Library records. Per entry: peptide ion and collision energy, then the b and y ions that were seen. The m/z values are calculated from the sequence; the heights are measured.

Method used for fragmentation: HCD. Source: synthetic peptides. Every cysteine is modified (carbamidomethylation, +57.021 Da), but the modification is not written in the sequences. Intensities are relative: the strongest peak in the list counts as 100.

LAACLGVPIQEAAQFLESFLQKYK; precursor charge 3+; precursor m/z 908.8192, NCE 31
147.113		17 [y1]
185.128		57 [b2]
256.166		20 [b3]
310.176		17 [y2]
416.196		22 [b4]
438.271		24 [y3]
529.280		8 [b5]
566.330		23 [y4]
679.414		9 [y5]
685.370		19 [b7]
826.482		10 [y6]
851.446		10 [y14^2]
913.514		21 [y7]
915.475		17 [y15^2]
1020.544		100 [y17^2]
1042.557		17 [y8]
1070.078		15 [y18^2]
1098.589		25 [y19^2]
1155.131		9 [y20^2]
1155.641		33 [y9]
1302.709		34 [y10]
1430.768		13 [y11]
1501.805		20 [y12]
1572.842		12 [y13]
1701.885		11 [y14]

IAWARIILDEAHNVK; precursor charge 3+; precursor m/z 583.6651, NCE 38
147.113		75 [y1]
185.128		69 [b2]
246.181		23 [y2]
284.664		5 [y5^2]
299.677		5 [b5^2]
360.224		98 [y3]
497.283		57 [y4]
568.320		47 [y5]
598.346		79 [b5]
654.375		6 [y11^2]
689.894		35 [y12^2]
697.363		38 [y6]
711.430		73 [b6]
782.933		95 [y13^2]
812.390		49 [y7]
818.452		100 [y14^2]
824.514		57 [b7]
925.474		32 [y8]
937.598		6 [b8]
1038.558		6 [y9]
1052.625		26 [b9]
1252.705		7 [b11]

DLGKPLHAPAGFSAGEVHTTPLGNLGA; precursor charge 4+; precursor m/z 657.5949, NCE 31
147.076		95 [y2]
229.118		24 [b2]
260.160		25 [y3]
286.140		5 [b3]
381.219		47 [b7^2]
414.235		6 [b4]
416.737		40 [b8^2]
431.225		3 [y5]
431.231		3 [b13^3]
465.264		5 [b9^2]
500.782		20 [b10^2]
529.293		20 [b11^2]
595.641		8 [b18^3]
602.827		25 [b12^2]
629.323		20 [b19^3]
641.362		5 [y7]
646.343		26 [b13^2]
663.006		77 [b20^3]
681.862		19 [b14^2]
695.357		15 [b21^3]
710.373		6 [b15^2]
712.362		6 [y15^2]
733.052		34 [b22^3]
752.059		51 [b23^3]
761.430		32 [b7]
774.894		20 [b16^2]
781.413		14 [y24^3]
790.073		50 [b24^3]
824.428		11 [b17^2]
827.768		3 [b25^3]
832.468		100 [b8]
892.958		15 [b18^2]
943.481		14 [b19^2]
980.516		4 [y10]
994.005		52 [b20^2]
1000.557		3 [b10]
1057.579		6 [b11]
1099.074		10 [b22^2]
1127.584		58 [b23^2]
1184.606		30 [b24^2]
1204.647		5 [b12]
1423.718		2 [y15]
1647.849		3 [b17]

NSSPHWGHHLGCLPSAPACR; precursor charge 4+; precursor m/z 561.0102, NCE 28
175.119		2 [y1]
202.082		7 [b2]
252.123		60 [y4^2]
287.642		4 [y5^2]
335.150		5 [y2]
379.684		17 [y7^2]
406.187		15 [y3]
452.196		1 [b8^2]
457.532		4 [b12^3]
495.226		1 [b13^3]
503.239		100 [y4]
520.726		3 [b9^2]
523.226		1 [b5]
556.588		1 [b15^3]
574.277		15 [y5]
577.268		3 [b10^2]
605.779		3 [b11^2]
661.309		18 [y6]
685.794		37 [b12^2]
742.336		56 [b13^2]
758.361		22 [y7]
834.378		9 [b15^2]
869.897		7 [b16^2]
903.386		4 [b8]
1483.665		1 [b13]

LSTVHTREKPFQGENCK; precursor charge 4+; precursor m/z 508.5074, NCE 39
147.113		100 [y1]
201.123		30 [b2]
307.143		43 [y2]
421.186		27 [y3]
490.219		23 [y8^2]
498.577		8 [y12^3]
544.263		20 [y13^3]
577.286		19 [y14^3]
607.250		57 [y5]
610.969		9 [y15^3]
639.979		22 [y16^3]
735.309		11 [y6]
741.397		12 [b13^2]
747.362		29 [y12^2]
815.891		36 [y13^2]
865.426		11 [y14^2]
882.377		20 [y7]
979.430		27 [y8]

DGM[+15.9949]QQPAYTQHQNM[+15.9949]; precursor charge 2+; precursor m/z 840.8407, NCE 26
166.053		2 [y1]
280.096		2 [y2]
320.091		13 [b3]
408.155		1 [y3]
448.150		19 [b4]
545.214		8 [y4]
553.240		3 [y9^2]
576.208		51 [b5]
617.269		1 [y10^2]
673.261		6 [b6]
673.272		6 [y5]
681.299		4 [y11^2]
744.298		8 [b7]
754.816		4 [y12^2]
758.318		3 [b13^2]
774.320		26 [y6]
907.361		11 [b8]
937.383		15 [y7]
1008.409		8 [b9]
1008.420		8 [y8]
1105.473		100 [y9]
1233.532		4 [y10]
1401.585		1 [b12]

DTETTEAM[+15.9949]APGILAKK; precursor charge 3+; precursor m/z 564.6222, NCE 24
147.113		9 [y1]
217.082		36 [b2]
346.124		3 [b3]
363.747		8 [y7^2]
447.172		6 [b4]
459.329		4 [y4]
472.784		2 [y9^2]
508.302		9 [y10^2]
623.347		42 [y12^2]
673.871		85 [y13^2]
726.487		12 [y7]
738.392		100 [y14^2]
797.524		6 [y8]

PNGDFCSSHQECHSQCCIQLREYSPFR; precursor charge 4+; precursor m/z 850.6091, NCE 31
175.119		54 [y1]
212.103		75 [b2]
269.124		20 [b3]
384.151		43 [b4]
531.220		11 [b5]
669.336		13 [y5]
714.321		26 [y16^3]
798.378		13 [y6]
800.021		19 [y18^3]
814.887		28 [y12^2]
845.707		59 [y19^3]
874.718		14 [y20^3]
878.917		24 [y13^2]
903.729		41 [y21^3]
922.433		100 [y14^2]
957.072		65 [y22^3]
990.962		24 [y15^2]
1006.095		63 [y23^3]
1044.437		17 [y24^3]
1063.444		83 [y25^3]
1070.977		32 [y16^2]
1135.499		39 [y17^2]

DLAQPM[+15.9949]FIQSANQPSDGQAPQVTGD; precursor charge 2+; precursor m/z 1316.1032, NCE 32
134.045		1 [y1]
191.066		1 [y2]
229.118		18 [b2]
292.114		5 [y3]
300.155		11 [b3]
391.182		8 [y4]
428.214		5 [b4]
519.241		3 [y5]
525.267		1 [b5]
616.294		100 [y6]
672.302		3 [b6]
687.331		19 [y7]
815.389		1 [y8]
819.371		6 [b7]
872.411		2 [y9]
932.455		9 [b8]
987.438		1 [y10]
1060.513		3 [b9]
1147.545		2 [b10]
1171.523		14 [y12]
1218.582		1 [b11]
1299.581		1 [y13]
1332.625		1 [b12]
1460.684		1 [b13]